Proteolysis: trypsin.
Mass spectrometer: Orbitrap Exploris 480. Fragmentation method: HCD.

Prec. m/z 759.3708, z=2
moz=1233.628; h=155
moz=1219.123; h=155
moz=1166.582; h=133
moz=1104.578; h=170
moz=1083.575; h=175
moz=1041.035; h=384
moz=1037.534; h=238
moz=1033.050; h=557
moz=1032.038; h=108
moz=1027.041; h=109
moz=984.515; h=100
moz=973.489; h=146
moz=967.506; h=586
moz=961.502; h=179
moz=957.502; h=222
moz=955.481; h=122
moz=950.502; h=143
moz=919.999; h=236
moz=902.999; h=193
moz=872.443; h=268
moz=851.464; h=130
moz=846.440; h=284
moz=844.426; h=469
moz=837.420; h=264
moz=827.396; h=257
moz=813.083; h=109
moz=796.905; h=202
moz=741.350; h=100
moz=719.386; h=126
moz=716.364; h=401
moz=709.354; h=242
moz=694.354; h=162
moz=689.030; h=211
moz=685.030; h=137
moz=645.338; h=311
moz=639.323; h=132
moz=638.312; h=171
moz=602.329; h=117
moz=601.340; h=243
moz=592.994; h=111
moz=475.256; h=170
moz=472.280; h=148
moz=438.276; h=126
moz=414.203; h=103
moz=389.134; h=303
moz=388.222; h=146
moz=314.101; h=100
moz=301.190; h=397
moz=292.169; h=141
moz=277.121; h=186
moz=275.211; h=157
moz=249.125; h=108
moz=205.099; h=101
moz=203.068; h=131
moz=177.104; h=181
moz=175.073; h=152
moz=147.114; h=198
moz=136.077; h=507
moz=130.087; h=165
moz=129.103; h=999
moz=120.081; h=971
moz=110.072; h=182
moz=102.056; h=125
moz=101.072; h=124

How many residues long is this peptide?
Peptide length = 14 residues.

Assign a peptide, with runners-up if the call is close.
GFFESLQAYSSPGK (confidence 99%)

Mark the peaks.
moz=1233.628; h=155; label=?
moz=1219.123; h=155; label=?
moz=1166.582; h=133; label=y11
moz=1104.578; h=170; label=?
moz=1083.575; h=175; label=?
moz=1041.035; h=384; label=?
moz=1037.534; h=238; label=y10
moz=1033.050; h=557; label=?
moz=1032.038; h=108; label=?
moz=1027.041; h=109; label=?
moz=984.515; h=100; label=?
moz=973.489; h=146; label=?
moz=967.506; h=586; label=?
moz=961.502; h=179; label=?
moz=957.502; h=222; label=?
moz=955.481; h=122; label=?
moz=950.502; h=143; label=y9
moz=919.999; h=236; label=?
moz=902.999; h=193; label=?
moz=872.443; h=268; label=?
moz=851.464; h=130; label=?
moz=846.440; h=284; label=?
moz=844.426; h=469; label=?
moz=837.420; h=264; label=y8
moz=827.396; h=257; label=?
moz=813.083; h=109; label=?
moz=796.905; h=202; label=?
moz=741.350; h=100; label=?
moz=719.386; h=126; label=?
moz=716.364; h=401; label=?
moz=709.354; h=242; label=y7
moz=694.354; h=162; label=?
moz=689.030; h=211; label=?
moz=685.030; h=137; label=?
moz=645.338; h=311; label=?
moz=639.323; h=132; label=?
moz=638.312; h=171; label=?
moz=602.329; h=117; label=?
moz=601.340; h=243; label=?
moz=592.994; h=111; label=?
moz=475.256; h=170; label=y5
moz=472.280; h=148; label=?
moz=438.276; h=126; label=?
moz=414.203; h=103; label=?
moz=389.134; h=303; label=?
moz=388.222; h=146; label=y4
moz=314.101; h=100; label=?
moz=301.190; h=397; label=y3
moz=292.169; h=141; label=?
moz=277.121; h=186; label=?
moz=275.211; h=157; label=?
moz=249.125; h=108; label=?
moz=205.099; h=101; label=b2
moz=203.068; h=131; label=?
moz=177.104; h=181; label=a2
moz=175.073; h=152; label=?
moz=147.114; h=198; label=y1
moz=136.077; h=507; label=imm Y
moz=130.087; h=165; label=y1-NH3
moz=129.103; h=999; label=y1-H2O
moz=120.081; h=971; label=imm F
moz=110.072; h=182; label=?
moz=102.056; h=125; label=imm E
moz=101.072; h=124; label=imm Q

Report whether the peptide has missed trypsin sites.
Zero missed sites.

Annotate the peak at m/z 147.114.
m/z 147.114: y1, the last residue (K), charge 1+.

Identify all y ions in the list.
y1, y3, y4, y5, y7, y8, y9, y10 and y11.